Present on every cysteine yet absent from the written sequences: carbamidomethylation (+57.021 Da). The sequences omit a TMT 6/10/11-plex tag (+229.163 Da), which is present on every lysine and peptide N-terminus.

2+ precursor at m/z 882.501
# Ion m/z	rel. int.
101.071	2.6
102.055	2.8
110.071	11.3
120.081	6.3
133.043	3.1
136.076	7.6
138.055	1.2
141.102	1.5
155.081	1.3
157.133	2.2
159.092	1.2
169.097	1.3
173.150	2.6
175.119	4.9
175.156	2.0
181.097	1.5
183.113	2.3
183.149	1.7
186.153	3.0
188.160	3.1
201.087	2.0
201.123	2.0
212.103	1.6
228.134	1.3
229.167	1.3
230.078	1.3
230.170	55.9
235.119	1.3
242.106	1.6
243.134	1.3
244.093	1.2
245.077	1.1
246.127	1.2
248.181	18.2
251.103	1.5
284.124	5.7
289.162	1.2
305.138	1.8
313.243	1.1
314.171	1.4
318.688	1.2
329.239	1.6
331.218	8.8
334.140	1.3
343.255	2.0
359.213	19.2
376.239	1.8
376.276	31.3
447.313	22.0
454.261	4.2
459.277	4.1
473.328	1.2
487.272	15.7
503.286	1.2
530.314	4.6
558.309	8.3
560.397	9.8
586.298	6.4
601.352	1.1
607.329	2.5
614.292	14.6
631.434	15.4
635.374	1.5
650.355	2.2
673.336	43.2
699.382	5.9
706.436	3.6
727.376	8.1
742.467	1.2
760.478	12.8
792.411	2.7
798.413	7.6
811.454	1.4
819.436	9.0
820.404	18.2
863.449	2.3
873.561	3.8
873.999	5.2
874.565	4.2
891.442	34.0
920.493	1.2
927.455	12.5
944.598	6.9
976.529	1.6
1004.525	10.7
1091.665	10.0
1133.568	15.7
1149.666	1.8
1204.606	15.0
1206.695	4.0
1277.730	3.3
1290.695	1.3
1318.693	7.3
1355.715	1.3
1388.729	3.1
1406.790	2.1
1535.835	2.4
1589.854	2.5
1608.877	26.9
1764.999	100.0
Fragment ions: 376.276 = y1 +K, 447.313 = y2 +A, 560.397 = y3 +L, 631.434 = y4 +A, 760.478 = y5 +E, 873.561 = y6 +L, 944.598 = y7 +A, 1091.665 = y8 +F, 1206.695 = y9 +D, 1277.730 = y10 +A, 359.213 = b1 +E, 487.272 = b2 +Q, 558.309 = b3 +A, 673.336 = b4 +D, 820.404 = b5 +F, 891.442 = b6 +A, 1004.525 = b7 +L, 1133.568 = b8 +E, 1204.606 = b9 +A, 1388.729 = b11 +LA, 742.467 = y5-H2O, 331.218 = a1, 459.277 = a2, 530.314 = a3, 792.411 = a5, 863.449 = a6, 976.529 = a7, 201.087 = int EA, 243.134 = int LE, 314.171 = int ALE, 334.140 = int ADF, 101.071 = Imm-Q, 102.055 = Imm-E, 120.081 = Imm-F, 230.170 = tag ion, 874.565 = y6 13C
First choice: EQADFALEALAK 0.50 / EQADFAIEALAK 0.50
These differ only by I and L, which have the same mass.
Observed mass: 1762.987 Da

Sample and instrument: The sample derives from Homo sapiens. Conditions of this sample: material: esophageal biopsy; multiplexed: Barrett's esophagus, paired adjacent normal and non-Barrett's control biopsies. Proteolytic enzyme: trypsin. These spectra were measured on Q Exactive HF-X. Fragment peaks have been charge-reduced to 1+ wherever their charge could be determined.